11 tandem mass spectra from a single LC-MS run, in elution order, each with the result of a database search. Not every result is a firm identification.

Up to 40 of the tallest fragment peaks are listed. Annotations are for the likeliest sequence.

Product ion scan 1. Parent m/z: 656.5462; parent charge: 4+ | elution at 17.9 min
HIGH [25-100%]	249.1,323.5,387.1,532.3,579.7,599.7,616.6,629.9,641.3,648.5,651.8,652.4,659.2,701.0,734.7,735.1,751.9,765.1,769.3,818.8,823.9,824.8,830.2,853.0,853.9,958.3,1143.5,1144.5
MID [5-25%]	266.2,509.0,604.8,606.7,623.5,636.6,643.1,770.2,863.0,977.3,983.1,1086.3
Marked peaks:
958.3	y9
1086.3	y10 +Q
1143.5	y11 +G
641.3	y12^2 +H
532.3	y14^3 +QW
266.2	b2 +HQ
323.5	b5^2 +NQH
769.3	b12^2
853.0	b14-H2O^2 or y15-H2O^2
652.4	precursor-H2O^4
1144.5	y11 M+1
Possible sequences:
1. HQNQHQQQQWHGQGGSEQNNPR | very likely
Intensity explained: 35%

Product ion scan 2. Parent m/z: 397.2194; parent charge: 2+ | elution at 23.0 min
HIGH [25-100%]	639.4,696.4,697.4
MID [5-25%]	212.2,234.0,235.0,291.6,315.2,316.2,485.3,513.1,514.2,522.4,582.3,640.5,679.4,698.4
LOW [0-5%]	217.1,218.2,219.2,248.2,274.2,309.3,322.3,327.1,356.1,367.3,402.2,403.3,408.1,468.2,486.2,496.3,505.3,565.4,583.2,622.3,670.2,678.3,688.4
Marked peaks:
274.2	y2 +VR
485.3	y4 +PN
582.3	y5 +P
639.4	y6 +G
696.4	y7 +G
212.2	b3 +PGG
309.3	b4 +P
565.4	y5-NH3
622.3	y6-NH3
678.3	y7-H2O
679.4	y7-NH3
486.2	y4 M+1
583.2	y5 M+1
640.5	y6 M+1
697.4	y7 M+1
Possible sequences:
1. PGGPPNVR | near certain
Intensity explained: 67%

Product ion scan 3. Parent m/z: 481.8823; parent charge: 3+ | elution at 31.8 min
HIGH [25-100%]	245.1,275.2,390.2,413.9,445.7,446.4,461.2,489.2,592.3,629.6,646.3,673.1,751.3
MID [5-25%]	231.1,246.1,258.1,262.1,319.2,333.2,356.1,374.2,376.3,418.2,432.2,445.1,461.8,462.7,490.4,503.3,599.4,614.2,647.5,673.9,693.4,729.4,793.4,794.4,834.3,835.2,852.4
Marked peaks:
262.1	y2 +DK
333.2	y3 +A
390.2	y4 +G
461.2	y5 +A
231.1	y5^2
592.3	y6 +M
693.4	y7 +T
275.2	b2 +HH
374.2	b3 +V
489.2	b4 +D
751.3	b6 +FD
376.3	b6^2
852.4	b7 +T
356.1	b3-H2O
245.1	b4^2 or y2-NH3
490.4	b4 M+1
Possible sequences:
1. HHVDFDTMAGADK | near certain
Intensity explained: 40%

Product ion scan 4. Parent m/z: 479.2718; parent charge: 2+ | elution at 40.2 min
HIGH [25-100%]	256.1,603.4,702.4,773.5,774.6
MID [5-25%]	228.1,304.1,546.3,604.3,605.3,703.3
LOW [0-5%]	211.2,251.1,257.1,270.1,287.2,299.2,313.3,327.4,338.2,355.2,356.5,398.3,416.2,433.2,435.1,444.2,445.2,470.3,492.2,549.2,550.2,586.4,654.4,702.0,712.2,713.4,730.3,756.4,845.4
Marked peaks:
304.1	y2 +ER
433.2	y3 +E
546.3	y4 +L
603.4	y5 +G
702.4	y6 +V
773.5	y7 +A
256.1	b3 +AIA
355.2	b4 +V
654.4	b7 +GLE
287.2	y2-NH3
416.2	y3-NH3
756.4	y7-NH3
228.1	a3
470.3	precursor-H2O^2
604.3	y5 M+1
703.3	y6 M+1
774.6	y7 M+1
Possible sequences:
1. AIAVGLEER | near certain
Intensity explained: 83%

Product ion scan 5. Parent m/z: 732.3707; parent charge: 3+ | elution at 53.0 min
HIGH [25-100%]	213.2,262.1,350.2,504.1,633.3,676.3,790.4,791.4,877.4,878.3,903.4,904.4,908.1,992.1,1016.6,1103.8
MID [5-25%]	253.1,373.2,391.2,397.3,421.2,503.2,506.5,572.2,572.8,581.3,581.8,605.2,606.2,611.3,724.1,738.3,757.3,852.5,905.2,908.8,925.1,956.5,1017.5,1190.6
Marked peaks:
262.1	y2 +DK
391.2	y3 +E
504.1	y4 +L
253.1	y4^2
605.2	y5 +T
676.3	y6 +A
790.4	y7 +N
903.4	y8 +L
1016.6	y9 +L
1190.6	y11 +SS
908.1	y16^2
956.5	y17^2 +P
992.1	y18^2 +A
213.2	b2 +VL
633.3	b6
877.4	b8 +PM[+15.9949]
503.2	b9^2 +Q
373.2	y3-H2O
581.3	b11-H2O^2
904.4	y8 M+1
1017.5	y9 M+1
Possible sequences:
1. VLAPHDPM[+15.9949]QSSLLNATLEDK | near certain
Intensity explained: 63%

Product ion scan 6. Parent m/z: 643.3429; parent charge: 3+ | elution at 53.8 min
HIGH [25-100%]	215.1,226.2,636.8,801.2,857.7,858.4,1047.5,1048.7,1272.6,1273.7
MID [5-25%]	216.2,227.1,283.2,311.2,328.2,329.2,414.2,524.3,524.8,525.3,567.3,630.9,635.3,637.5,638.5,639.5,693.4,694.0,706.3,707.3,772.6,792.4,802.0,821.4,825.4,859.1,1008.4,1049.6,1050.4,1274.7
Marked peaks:
635.3	y5
706.3	y6 +A
821.4	y7 +D
1047.5	y9 +PE
524.3	y9^2
1272.6	y11 +PK
636.8	y11^2
693.4	y12^2 +I
772.6	y14^2 +GT
801.2	y15^2 +G
857.7	y16^2 +I
215.1	b2 +TI
328.2	b3 +I
311.2	b3-NH3
414.2	a5
707.3	y6 M+1
1273.7	y11 M+1
Possible sequences:
1. TIIGGTIPKPEDAPESFR | near certain
Intensity explained: 59%

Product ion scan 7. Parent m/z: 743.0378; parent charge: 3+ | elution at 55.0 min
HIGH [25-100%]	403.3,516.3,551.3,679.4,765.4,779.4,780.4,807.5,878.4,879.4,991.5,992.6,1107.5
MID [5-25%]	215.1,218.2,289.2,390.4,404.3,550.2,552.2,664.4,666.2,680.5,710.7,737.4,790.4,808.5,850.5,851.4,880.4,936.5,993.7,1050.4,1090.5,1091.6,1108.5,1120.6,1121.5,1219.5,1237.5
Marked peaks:
1107.5	y11
550.2	y16^3
807.5	b6
878.4	b7 +A
1120.6	b9 +EL
790.4	b6-NH3
779.4	a6
850.5	a7
737.4	precursor-H2O^3
808.5	b6 M+1
1108.5	y11 M+1
Possible sequences:
1. DWMM[+15.9949]NLAELHANATAAKVPK | long shot
2. DWM[+15.9949]MNLAELHANATAAKVPK | long shot
3. DWM[+15.9949]MNIAELHANATAAKVPK | long shot

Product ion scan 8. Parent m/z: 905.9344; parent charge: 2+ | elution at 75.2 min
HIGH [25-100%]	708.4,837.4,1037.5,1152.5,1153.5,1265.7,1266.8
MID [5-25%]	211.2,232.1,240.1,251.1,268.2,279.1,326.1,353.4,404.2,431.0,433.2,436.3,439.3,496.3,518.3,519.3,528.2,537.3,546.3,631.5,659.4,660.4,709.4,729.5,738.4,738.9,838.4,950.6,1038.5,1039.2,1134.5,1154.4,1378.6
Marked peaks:
232.1	y2 +GR
436.3	y4 +GF
537.3	y5 +T
708.4	y7 +GN
837.4	y8 +E
950.6	y9 +L
1037.5	y10 +S
1152.5	y11 +D
1265.7	y12 +L
1378.6	y13 +L
738.4	y14^2 +P
279.1	b2 +DY
433.2	b4 +GP
546.3	b5 +L
659.4	b6 +L
1134.5	y11-H2O
729.5	y14-H2O^2
528.2	b5-H2O
251.1	a2
518.3	a5
631.5	a6
709.4	y7 M+1
838.4	y8 M+1
1038.5	y10 M+1
1153.5	y11 M+1
1266.8	y12 M+1
Possible sequences:
1. DYGPLLDSLEGNTGFGR | near certain
Intensity explained: 82%

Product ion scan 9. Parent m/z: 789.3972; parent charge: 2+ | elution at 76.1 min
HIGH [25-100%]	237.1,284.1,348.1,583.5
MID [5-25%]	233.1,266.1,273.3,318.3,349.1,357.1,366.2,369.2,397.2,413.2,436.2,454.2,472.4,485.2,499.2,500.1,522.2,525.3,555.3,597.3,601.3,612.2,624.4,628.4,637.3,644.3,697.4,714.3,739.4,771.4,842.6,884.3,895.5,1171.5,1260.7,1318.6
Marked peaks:
237.1	y2 +AM[+15.9949]
366.2	y3 +E
522.2	y5 +GV
637.3	y6 +D
1260.7	y13
318.3	b3 +AVF
601.3	b6 +PSV
714.3	b7 +I
771.4	b8 +G
842.6	b9 +A
348.1	y3-H2O
397.2	b4-H2O
485.2	b5-NH3
583.5	b6-H2O
697.4	b7-NH3
Possible sequences:
1. AVFPSVIGAVDGVEAM[+15.9949] | near certain
Intensity explained: 49%

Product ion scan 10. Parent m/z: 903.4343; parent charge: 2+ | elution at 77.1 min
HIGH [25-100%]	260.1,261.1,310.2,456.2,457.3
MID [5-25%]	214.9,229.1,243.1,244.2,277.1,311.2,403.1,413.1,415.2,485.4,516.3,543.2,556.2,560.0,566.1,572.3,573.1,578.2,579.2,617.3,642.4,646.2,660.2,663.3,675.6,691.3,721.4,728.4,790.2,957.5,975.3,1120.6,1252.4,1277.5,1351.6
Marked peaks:
260.1	y2 +LQ
456.2	y4 +PV
277.1	b2 +FE
578.2	b5 +VSD
691.3	b6 +I
1120.6	b10
243.1	y2-NH3
663.3	a6
457.3	y4 M+1
Possible sequences:
1. FEVSDIEQGDMVPVLQ | very likely
Intensity explained: 42%

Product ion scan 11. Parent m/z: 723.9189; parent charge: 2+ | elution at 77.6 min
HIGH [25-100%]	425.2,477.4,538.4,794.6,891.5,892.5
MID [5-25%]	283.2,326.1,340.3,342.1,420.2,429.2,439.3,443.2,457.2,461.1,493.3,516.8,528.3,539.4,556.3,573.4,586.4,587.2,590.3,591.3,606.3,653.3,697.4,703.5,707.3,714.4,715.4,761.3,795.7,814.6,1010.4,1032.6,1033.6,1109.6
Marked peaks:
697.4	y7
794.6	y8 +P
891.5	y9 +P
342.1	b5
443.2	b6 +T
556.3	b7 +I
653.3	b8 +P
1032.6	b12
425.2	b6-H2O
538.4	b7-H2O
528.3	a7
539.4	b7-H2O M+1
795.7	y8 M+1
892.5	y9 M+1
1033.6	b12 M+1
Possible sequences:
1. VAGGGTIPPPQGLLGL | very likely
Intensity explained: 53%

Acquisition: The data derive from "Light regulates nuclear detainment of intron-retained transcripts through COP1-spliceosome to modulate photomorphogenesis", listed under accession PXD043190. The sample material stems from Arabidopsis thaliana. Sample conditions: genotype: DCS6 overexpression (YFP tag); treatment: immunoprecipitation bait DCS6 (YFP tag). The protease used was trypsin. Acquisition details: instrument Orbitrap Fusion, fragmentation HCD. Fragment m/z values are accurate only to about 0.5.